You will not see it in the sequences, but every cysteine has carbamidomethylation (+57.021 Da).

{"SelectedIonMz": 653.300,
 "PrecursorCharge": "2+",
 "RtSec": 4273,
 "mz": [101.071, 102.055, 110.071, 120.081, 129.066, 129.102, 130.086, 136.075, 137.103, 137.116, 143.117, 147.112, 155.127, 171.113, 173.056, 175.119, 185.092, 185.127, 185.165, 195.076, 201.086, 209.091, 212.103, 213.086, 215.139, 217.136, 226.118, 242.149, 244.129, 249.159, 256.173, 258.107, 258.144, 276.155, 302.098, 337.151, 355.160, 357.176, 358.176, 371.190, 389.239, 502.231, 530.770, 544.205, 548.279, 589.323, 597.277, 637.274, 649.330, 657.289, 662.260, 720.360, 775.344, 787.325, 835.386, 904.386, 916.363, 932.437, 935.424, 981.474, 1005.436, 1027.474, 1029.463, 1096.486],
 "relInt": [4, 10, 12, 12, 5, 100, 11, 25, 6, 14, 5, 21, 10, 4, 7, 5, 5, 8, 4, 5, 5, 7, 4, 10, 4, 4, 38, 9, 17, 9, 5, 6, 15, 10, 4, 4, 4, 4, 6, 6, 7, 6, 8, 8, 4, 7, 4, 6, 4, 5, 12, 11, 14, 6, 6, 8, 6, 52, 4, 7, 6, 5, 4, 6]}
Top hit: [Carbamyl]-SDKPDMAEIEK - 0.99
Formula: C53H88N14O22S | Calculated monoisotopic mass: 1304.5918 Da | Cleavages seen: 8 of 10 | Source protein: Thymosin beta-4 (TMSB4X, P62328) | Location: 2-12 | Taxon: Homo sapiens | Measured neutral mass: 1304.585 Da | Order not fixed by the main ion series: S1-D2, A7-E8
Peak assignments:
102.055,imm(E)
129.102,y1-H2O
130.086,y1-NH3
147.112,y1
258.144,y2-H2O
276.155,y2
389.239,y3
530.770,y9^2+
544.205,int. PDMAE
589.323,y5
657.289,int. PDMAEI
720.360,y6
835.386,y7
932.437,y8

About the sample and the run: The sample is from Homo sapiens. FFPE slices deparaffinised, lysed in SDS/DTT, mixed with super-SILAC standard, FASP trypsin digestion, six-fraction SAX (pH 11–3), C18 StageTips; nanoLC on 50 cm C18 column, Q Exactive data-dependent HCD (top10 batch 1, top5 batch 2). Experimental condition: material: formalin-fixed paraffin-embedded tumor tissue; clinical group: diffuse large B-cell lymphoma; mixed: patient tumor and super-SILAC cell line standard; extract: tryptic peptides, strong anion exchange fractionation. The peptides come from proteins digested with trypsin. The technique used to fragment the peptides was HCD.